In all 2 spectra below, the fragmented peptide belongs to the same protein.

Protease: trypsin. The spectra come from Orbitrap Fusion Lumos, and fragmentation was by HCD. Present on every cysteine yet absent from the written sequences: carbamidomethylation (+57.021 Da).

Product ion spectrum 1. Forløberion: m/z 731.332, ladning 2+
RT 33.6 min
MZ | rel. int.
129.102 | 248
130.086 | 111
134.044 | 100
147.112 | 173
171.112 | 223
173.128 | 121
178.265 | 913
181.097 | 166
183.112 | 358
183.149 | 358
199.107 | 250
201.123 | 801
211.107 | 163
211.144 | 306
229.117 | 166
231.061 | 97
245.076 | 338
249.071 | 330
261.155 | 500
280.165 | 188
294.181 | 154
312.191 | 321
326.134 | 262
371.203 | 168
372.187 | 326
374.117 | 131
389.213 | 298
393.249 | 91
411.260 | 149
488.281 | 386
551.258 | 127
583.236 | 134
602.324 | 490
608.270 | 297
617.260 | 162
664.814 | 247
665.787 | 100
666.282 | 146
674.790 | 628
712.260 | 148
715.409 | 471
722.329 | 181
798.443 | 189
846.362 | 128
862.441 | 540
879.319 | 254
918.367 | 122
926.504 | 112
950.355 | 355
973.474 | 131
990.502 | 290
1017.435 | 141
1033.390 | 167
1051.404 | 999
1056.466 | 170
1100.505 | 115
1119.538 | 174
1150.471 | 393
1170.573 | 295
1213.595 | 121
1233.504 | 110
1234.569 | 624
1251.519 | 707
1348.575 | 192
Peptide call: LPTVTAKEDEEDD
Certainty: 99%
Interpreted peaks: y1 134.044, y2 249.071, y7 879.319, y8 950.355, y9 1051.404, y10 1150.471, y11 1251.519, y12 1348.575, y12++ 674.790, b2 211.144, b3 312.191, b4 411.260, b11 1213.595, b12++ 664.814, y2-H2O 231.061, y9-H2O 1033.390, y11-H2O 1233.504, y11-H2O++ 617.260, y12-H2O++ 665.787, y12-NH3++ 666.282, b3-H2O 294.181, b4-H2O 393.249, a2 183.149, parent-H2O++ 722.329, int(EDE) 374.117
Probable co-eluting peptide: EVDEQM[+15.9949]LNVQNK, charge 2, m/z 731.84; its peaks: y1 147.112, b2 229.117, y2 261.155, y3 389.213, y4 488.281, y5 602.324, y6 715.409, y7 862.441, y8 990.502, y9 1119.538, y10 1234.569

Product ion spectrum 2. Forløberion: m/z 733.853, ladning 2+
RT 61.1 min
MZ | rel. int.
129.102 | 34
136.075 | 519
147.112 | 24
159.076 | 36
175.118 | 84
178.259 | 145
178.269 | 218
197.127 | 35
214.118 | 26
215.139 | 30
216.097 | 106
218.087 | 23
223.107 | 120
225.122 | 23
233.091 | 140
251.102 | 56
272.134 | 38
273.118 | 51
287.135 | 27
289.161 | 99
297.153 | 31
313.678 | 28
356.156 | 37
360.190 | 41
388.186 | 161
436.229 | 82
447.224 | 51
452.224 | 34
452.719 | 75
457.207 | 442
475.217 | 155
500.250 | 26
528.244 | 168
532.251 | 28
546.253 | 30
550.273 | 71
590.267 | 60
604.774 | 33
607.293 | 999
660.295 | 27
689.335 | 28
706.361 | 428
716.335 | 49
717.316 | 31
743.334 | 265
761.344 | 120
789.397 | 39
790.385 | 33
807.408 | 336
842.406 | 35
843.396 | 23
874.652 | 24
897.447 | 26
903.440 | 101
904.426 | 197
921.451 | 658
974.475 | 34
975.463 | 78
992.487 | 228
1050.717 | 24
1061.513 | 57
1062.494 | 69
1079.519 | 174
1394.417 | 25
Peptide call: [-17.0265]-QLYSANTVGNFNR
Certainty: 99%
Interpreted peaks: y1 175.118, y2 289.161, y3 436.229, y4 550.273, y5 607.293, y6 706.361, y7 807.408, y8 921.451, y9 992.487, y10 1079.519, b2 225.122, b3 388.186, b4 475.217, b5 546.253, b6 660.295, b7 761.344, y2-NH3 272.134, y5-NH3 590.267, y6-NH3 689.335, y7-H2O 789.397, y7-NH3 790.385, y8-H2O 903.440, y8-NH3 904.426, y8-H2O++ 452.224, y8-NH3++ 452.719, y9-H2O 974.475, y9-NH3 975.463, y10-H2O 1061.513, y10-NH3 1062.494, b4-H2O 457.207, b5-H2O 528.244, b7-H2O 743.334, b8-H2O 842.406, a2 197.127, a3 360.190, a4 447.224, int(SA) 159.076, int(NT) 216.097, int(YS-CO) 223.107, int(YS-H2O) 233.091, int(YS) 251.102, int(SAN) 273.118, int(ANT) 287.135, imm Y 136.075

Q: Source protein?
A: A-type potassium channel modulatory protein DPP6 (DPP6, A0A2I3MY52, Papio anubis).

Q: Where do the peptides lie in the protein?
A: QLYSANTVGNFNR (512-524), LPTVTAKEDEEDD (852-864).

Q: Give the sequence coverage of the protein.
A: The protein has 864 residues and they cover 26 of them (3%).